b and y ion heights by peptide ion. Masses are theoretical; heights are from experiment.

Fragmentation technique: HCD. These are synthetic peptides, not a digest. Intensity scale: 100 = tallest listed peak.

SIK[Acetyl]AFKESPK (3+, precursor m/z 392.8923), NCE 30
[976.546,1](y8) [806.441,23](y7) [735.404,24](y6) [589.334,2](b5) [588.335,12](y5) [545.319,6](y9++) [488.777,100](y8++) [460.240,10](y4)
[403.724,7](y7++) [371.229,4](b3) [368.205,4](y6++) [331.198,12](y3) [294.671,1](y5++) [244.166,20](y2) [201.123,7](b2) [147.113,9](y1)

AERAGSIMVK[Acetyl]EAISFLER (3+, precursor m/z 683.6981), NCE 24
[1285.657,8](b12) [1233.684,7](y10) [1134.615,29](y9) [1085.577,7](b10) [964.510,73](y8) [915.472,46](b9) [835.467,61](y7) [816.403,42](b8)
[764.430,51](y6) [743.390,16](b14++) [699.874,7](b13++) [685.363,23](b7) [682.866,6](y11++) [651.346,100](y5) [643.332,54](b12++) [617.346,23](y10++)
[607.814,51](b11++) [567.811,28](y9++) [564.314,32](y4) [543.292,32](b10++) [417.246,7](y3) [408.705,6](b8++) [304.162,9](y2) [175.119,6](y1)

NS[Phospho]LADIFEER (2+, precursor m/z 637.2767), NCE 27
[992.505,17](y8) [879.421,100](y7) [808.384,69](y6) [693.357,28](y5) [580.273,54](y4) [433.204,17](y3) [395.133,5](b3) [304.162,12](y2)
[282.049,14](b2) [175.119,8](y1)

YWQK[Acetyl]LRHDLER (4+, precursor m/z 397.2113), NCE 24
[669.331,3](y5) [618.844,38](y9++) [585.296,2](b8++) [554.815,39](y8++) [532.273,8](y4) [474.925,100](y10+++) [469.762,20](y7++) [459.253,1](b6++)
[417.246,12](y3) [412.898,48](y9+++) [390.533,4](b8+++) [370.212,7](y8+++) [352.191,3](b7+++) [350.150,8](b2) [335.169,3](y5++) [304.162,9](y2)
[175.119,6](y1)

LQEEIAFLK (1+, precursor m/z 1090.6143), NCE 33
[977.530,6](y8) [944.509,10](b8) [849.472,22](y7) [831.425,42](b7) [720.429,20](y6) [684.356,49](b6) [613.319,34](b5) [591.386,47](y5)
[500.235,100](b4) [478.302,99](y4) [407.265,70](y3) [371.193,42](b3) [260.197,21](y2) [242.150,67](b2) [147.113,20](y1)